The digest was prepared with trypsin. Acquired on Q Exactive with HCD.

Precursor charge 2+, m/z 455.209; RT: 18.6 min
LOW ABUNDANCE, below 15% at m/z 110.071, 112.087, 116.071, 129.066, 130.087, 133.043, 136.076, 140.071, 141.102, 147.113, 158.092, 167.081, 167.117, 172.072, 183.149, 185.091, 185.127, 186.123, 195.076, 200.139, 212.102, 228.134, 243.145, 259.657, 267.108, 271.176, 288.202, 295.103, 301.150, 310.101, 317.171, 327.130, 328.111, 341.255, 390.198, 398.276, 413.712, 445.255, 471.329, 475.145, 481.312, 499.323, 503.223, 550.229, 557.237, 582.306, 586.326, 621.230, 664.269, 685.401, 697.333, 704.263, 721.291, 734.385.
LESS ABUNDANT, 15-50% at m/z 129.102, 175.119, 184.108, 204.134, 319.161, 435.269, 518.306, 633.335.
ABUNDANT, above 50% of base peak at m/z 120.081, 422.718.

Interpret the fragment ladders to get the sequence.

Precursor neutral mass is 908.403 Da (m/z 455.209, charge state 2+).

y series, reading in from the C-terminus, initial value water plus a proton (19.018):
y1 175.119: +156.101 = R
y2 288.202: +113.083 = L/I
y3 435.269: +147.067 = F
y4 582.306: +147.037 = M(+15.99)
y5 697.333: +115.027 = D
Remaining mass between the last y ion and MH+: 212.08 = perhaps D + P (order unknown)

b ions read from the N-terminal end; the starting point is a proton (1.007):
b(n) 328.111: +327.104 = an unresolved gap
b(n) 475.145: +147.034 = M(+15.99)
Step from the final b ion to the whole peptide (MH+ - H2O): 416.26 = an unresolved gap

From these steps alone: [212.08]DM(ox)FLR. Any L could be I.

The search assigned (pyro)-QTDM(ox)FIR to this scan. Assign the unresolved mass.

- (pyro)-QT: calculated 212.080, observed 212.08
Its calculated mass is 908.406 Da, and the precursor gives 908.403.

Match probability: 99%
Peak annotations:
175.12,y1
288.20,y2
435.27,y3
582.31,y4
697.33,y5
328.11,b3
475.15,b4
158.09,y1-NH3
271.18,y2-NH3
518.31,y4-CH4SO
633.34,y5-CH4SO
734.39,y6-CH4SO
195.08,b2-H2O
310.10,b3-H2O
185.09,a2
112.09,imm(R-NH3)
120.08,imm(F)